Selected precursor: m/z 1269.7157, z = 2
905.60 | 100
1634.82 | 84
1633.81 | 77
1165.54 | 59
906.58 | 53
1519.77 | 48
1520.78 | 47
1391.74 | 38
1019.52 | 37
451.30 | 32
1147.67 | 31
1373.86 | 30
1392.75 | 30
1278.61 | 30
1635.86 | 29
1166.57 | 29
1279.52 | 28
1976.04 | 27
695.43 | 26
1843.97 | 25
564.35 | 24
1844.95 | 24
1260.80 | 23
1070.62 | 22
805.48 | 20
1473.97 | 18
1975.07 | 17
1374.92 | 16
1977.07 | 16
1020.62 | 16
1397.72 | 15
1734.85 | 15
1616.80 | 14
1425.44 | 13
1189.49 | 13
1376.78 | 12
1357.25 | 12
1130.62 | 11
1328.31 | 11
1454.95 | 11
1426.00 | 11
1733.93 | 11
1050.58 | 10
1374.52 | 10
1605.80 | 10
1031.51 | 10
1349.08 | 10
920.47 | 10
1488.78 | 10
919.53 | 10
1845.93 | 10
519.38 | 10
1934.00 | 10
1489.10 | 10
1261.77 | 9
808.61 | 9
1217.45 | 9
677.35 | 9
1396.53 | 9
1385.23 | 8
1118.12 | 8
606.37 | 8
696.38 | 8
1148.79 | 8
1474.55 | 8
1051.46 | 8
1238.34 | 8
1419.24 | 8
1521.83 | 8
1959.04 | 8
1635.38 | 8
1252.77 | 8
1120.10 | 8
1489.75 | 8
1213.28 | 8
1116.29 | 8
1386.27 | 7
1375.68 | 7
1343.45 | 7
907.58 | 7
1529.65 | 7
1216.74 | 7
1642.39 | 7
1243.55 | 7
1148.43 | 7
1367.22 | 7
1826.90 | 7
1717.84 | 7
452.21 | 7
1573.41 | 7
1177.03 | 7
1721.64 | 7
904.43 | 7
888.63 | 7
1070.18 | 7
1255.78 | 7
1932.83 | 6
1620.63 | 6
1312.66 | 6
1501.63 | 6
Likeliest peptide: [+304.2071]-TISAQNMDILQNPLMIK[+304.2071]
How sure: confident, 99%
Error: -1.5 ppm
Bond coverage: 15 of 16
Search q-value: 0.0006
Residues the ladder does not order: T1-I2
Fragment ions:
y1: 451.30
y2: 564.35
y3: 695.43
y4: 808.61
y5: 905.60
y6: 1019.52
y7: 1147.67
y9: 1373.86
y10: 1488.78
y12: 1733.93
b2: 519.38
b3: 606.37
b4: 677.35
b5: 805.48
b6: 919.53
b7: 1050.58
b8: 1165.54
b9: 1278.61
b10: 1391.74
b11: 1519.77
b12: 1633.81
b14: 1843.97
b15: 1975.07
y5-17: 888.63
y7-17: 1130.62
b12-17: 1616.80
b14-17: 1826.90
a12: 1605.80
y1 M+1: 452.21
y3 M+1: 696.38
y5 M+1: 906.58
y6 M+1: 1020.62
b7 M+1: 1051.46
b8 M+1: 1166.57
b9 M+1: 1279.52
b10 M+1: 1392.75
b11 M+1: 1520.78
b12 M+1: 1634.82

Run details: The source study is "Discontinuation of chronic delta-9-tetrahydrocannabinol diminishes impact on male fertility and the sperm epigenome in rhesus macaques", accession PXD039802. Organism of origin: Macaca mulatta. Recorded for this sample: run type: fraction series; material: seminal fluid; mixed conditions: pre-THC, moderate THC, heavy THC and post-discontinuation samples plus pooled reference. The digest was prepared with trypsin. For these measurements the instrument was Orbitrap Fusion. MS2 resolution: low (0.5 m/z tolerance).